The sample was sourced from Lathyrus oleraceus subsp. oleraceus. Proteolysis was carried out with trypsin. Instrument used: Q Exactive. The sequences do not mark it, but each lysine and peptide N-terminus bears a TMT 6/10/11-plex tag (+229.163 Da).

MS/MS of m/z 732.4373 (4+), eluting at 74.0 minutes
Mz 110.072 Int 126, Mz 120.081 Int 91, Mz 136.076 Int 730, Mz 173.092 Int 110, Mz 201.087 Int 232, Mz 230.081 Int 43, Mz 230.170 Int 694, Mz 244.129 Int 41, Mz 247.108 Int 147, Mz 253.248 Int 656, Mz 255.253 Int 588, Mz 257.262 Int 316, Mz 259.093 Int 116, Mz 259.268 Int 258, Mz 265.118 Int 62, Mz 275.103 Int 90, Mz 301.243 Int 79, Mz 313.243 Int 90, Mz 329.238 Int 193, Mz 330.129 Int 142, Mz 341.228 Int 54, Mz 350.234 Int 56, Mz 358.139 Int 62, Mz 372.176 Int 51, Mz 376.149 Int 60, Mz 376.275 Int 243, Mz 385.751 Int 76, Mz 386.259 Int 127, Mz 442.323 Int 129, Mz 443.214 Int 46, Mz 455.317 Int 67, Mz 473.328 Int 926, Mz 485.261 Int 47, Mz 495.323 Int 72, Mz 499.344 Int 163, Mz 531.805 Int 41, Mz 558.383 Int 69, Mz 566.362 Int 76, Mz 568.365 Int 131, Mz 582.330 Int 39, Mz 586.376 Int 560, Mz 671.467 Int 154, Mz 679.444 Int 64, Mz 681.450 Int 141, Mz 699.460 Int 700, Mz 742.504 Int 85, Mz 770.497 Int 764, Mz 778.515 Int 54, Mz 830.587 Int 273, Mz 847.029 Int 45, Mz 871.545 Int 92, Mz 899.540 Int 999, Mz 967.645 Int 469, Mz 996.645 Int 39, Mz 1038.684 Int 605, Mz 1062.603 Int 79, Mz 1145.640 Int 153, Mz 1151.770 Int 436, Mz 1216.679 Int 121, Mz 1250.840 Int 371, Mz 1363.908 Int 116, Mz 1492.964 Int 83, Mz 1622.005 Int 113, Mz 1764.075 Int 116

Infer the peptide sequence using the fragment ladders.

At charge 4+, a precursor m/z of 732.4373 gives a neutral mass of 2925.720 Da.

y ladder (C-terminus first), start = water + proton (19.018):
y1 376.275: +357.257 = K(+229.16)
y2 473.328: +97.053 = P
y3 830.587: +357.259 = K(+229.16)
y4 967.645: +137.058 = H
y5 1038.684: +71.039 = A
y6 1151.770: +113.086 = L/I
y7 1250.840: +99.070 = V
y8 1363.908: +113.068 = L/I
y9 1492.964: +129.056 = E
y10 1622.005: +129.041 = E
y12 1764.075: +142.070 = tentatively A + A
Step from the last y ion to MH+: 1162.65 = an open gap

The b series goes from the N-terminus, and its starting value is a proton (1.007):
b1 329.238: +328.231 = V with the terminal +229.16
b2 442.323: +113.085 = L/I
b3 499.344: +57.021 = G
b4 586.376: +87.032 = S
b5 699.460: +113.084 = L/I
b6 770.497: +71.037 = A
b7 899.540: +129.043 = E
b8 1062.603: +163.063 = Y

b 1062.603 plus y 1764.075 differs from the neutral mass plus two protons by 101.06 = T

Combined: VLGSLAEYT<gap 142.070>EELVLAHKPK. These steps give only the mass of each gap. Read L as L or I.

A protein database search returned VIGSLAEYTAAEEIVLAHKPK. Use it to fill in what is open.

142.070 Da is AA, whose residues add up to 142.074.
Whole peptide: calculated 2925.715 Da, measured 2925.720.

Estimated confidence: secure
Assignments: {"899.540": "b7", "473.328": "y2", "770.497": "b6", "136.076": "immonium Y", "699.460": "b5", "230.170": "cleaved tag", "1038.684": "y5", "586.376": "b4", "967.645": "y4", "1151.770": "y6", "1250.840": "y7", "830.587": "y3", "376.275": "y1", "201.087": "internal-AE", "329.238": "b1", "499.344": "b3", "671.467": "a5", "1145.640": "b9-18", "247.108": "internal-YT-18", "330.129": "internal-AEE", "681.450": "b5-18", "568.365": "b4-18", "442.323": "b2", "110.072": "immonium H", "1216.679": "b10-18", "259.093": "internal-EE", "1764.075": "y12", "1363.908": "y8", "1622.005": "y10", "173.092": "internal-TA", "871.545": "a7", "742.504": "a6", "1492.964": "y9", "1062.603": "b8", "301.243": "a1", "566.362": "internal-AHK", "495.323": "internal-HK", "558.383": "a4", "455.317": "y2-18", "679.444": "internal-LAHK", "265.118": "internal-YT", "372.176": "internal-EEI", "443.214": "internal-AEEI", "847.029": "y11^2", "244.129": "internal-TAA"}